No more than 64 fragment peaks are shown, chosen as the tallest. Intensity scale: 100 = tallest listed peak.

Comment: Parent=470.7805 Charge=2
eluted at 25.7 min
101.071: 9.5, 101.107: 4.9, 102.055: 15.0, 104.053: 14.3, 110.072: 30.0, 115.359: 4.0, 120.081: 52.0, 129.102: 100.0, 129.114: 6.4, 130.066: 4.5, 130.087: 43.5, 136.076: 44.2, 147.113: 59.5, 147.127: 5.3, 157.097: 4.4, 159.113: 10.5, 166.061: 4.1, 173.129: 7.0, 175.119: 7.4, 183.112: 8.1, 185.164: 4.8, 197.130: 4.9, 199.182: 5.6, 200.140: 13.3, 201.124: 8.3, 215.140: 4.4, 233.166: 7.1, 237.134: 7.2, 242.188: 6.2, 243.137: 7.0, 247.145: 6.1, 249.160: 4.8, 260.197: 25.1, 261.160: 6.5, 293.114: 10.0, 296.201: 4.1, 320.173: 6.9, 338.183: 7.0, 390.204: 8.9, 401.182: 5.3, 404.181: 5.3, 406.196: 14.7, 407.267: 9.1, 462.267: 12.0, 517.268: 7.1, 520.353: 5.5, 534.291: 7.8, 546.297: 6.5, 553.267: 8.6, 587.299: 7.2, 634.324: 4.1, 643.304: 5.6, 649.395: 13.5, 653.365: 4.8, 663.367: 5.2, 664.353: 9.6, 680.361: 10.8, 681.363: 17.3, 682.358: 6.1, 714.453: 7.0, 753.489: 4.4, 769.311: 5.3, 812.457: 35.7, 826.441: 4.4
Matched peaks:
mz,ion
147.113,y1 +K
260.197,y2 +I
407.267,y3 +F
520.353,y4 +L
649.395,y5 +E
812.457,y6 +Y
534.291,b4
681.363,b5 +F
129.102,y1-H2O
130.087,y1-NH3
242.188,y2-H2O
404.181,b3-NH3
517.268,b4-NH3
101.107,a1
653.365,a5
462.267,precursor-NH3 2+
233.166,int LF-CO
261.160,int LF
293.114,int YE
390.204,int ELF
406.196,int YEL
553.267,int YELF
102.055,E immonium
120.081,F immonium
136.076,Y immonium
Best hit: KYELFIK (confident, 99%)
Theoretical neutral mass: 939.5430 Da; Matched intensity: 65%; Bonds covered: 6 of 6; Observed mass: 939.546 Da

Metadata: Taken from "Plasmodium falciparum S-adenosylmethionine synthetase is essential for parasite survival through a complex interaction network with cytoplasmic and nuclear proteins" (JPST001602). Recorded for this sample: organism: Plasmodium falciparum; strain: NF54; extract: streptavidin pull-down of biotinylated proteins; method: nanoLC-MS/MS Orbitrap Exploris 480 DDA positive mode. Cleaved with trypsin. Fragmentation method: HCD.